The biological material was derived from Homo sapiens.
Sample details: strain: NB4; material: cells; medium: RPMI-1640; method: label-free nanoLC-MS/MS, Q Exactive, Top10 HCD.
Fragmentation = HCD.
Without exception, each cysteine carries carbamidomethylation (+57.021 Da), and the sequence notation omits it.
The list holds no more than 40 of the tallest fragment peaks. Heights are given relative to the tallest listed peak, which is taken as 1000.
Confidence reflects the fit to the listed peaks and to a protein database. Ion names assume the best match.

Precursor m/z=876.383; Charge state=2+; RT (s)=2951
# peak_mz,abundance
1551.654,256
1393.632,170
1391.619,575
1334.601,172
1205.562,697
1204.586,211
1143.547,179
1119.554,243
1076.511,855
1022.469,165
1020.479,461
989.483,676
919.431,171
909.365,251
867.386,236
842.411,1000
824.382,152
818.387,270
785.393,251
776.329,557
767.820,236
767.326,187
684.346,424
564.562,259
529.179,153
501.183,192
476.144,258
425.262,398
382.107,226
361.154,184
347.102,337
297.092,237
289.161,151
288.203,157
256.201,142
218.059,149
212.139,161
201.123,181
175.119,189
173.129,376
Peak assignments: 175.12 is y1 +R; 288.20 is y2 +I; 425.26 is y3 +H; 684.35 is y6 +GSD; 785.39 is y7 +T; 842.41 is y8 +G; 989.48 is y9 +F; 1076.51 is y10 +S; 1205.56 is y11 +E; 1334.60 is y12 +E; 1391.62 is y13 +G; 1551.65 is y14 +C; 776.33 is y14²⁺; 201.12 is b2 +SL; 361.15 is b3 +C; 767.33 is y14-H2O²⁺; 767.82 is y14-NH3²⁺; 173.13 is a2; 867.39 is parent-H2O²⁺; 218.06 is int(CG); 347.10 is int(CGE); 476.14 is int(CGEE)
Peptide candidates:
* SLCGEESFGTGSDHIR [99%]
Chemical formula: C71H110N22O28S
Monoisotopic mass: 1750.7581 Da
Taxon: Homo sapiens
Residues whose order the peaks leave open: S1-L2, G11-D13